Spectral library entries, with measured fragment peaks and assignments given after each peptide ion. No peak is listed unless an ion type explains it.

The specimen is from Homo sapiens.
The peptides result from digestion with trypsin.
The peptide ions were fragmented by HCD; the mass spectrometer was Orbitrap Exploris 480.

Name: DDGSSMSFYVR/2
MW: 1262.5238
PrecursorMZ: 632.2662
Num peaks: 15
120.080 224 imm F
136.075 309 imm Y
175.118 355 y1
203.066 296 a2
231.060 510 b2
274.187 88 y2
288.080 270 b3
357.104 102 b4-H2O
437.250 150 y3
584.315 271 y4
671.348 912 y5
802.387 614 y6
889.420 999 y7
976.447 288 y8
1033.470 474 y9
Conf.: firm

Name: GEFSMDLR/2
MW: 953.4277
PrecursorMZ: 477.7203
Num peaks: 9
120.080 999 imm F
159.076 269 a2
175.119 211 y1
187.071 136 b2
288.200 379 y2
403.226 146 y3
534.263 182 y4
621.300 448 y5
768.365 446 y6
Conf.: firm

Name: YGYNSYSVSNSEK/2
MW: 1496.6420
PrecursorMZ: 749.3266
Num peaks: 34
129.102 29 y1-H2O
130.086 25 y1-NH3
136.075 999 imm Y
147.112 56 y1
193.096 66 a2
202.082 37 internal NS
221.091 171 b2
250.116 21 internal YN-CO
276.154 25 y2
278.113 89 internal YN
335.136 38 internal GYN
363.187 54 y3
365.145 34 internal YNS
384.154 84 b3
422.169 23 internal GYNS
477.231 66 y4
481.170 29 b4-NH3
498.198 52 b4
564.260 297 y5
567.221 28 b5-H2O
585.228 46 b5
659.288 24 y12-NH3(2+)
663.329 143 y6
730.283 22 b6-H2O
740.815 91 parent-NH3(2+)
895.414 29 y8-H2O
913.423 393 y8
982.454 50 y9-H2O
1000.453 413 y9
1096.488 38 y10-H2O
1097.469 108 y10-NH3
1114.499 371 y10
1317.563 63 y12-NH3
1334.580 144 y12
Conf.: firm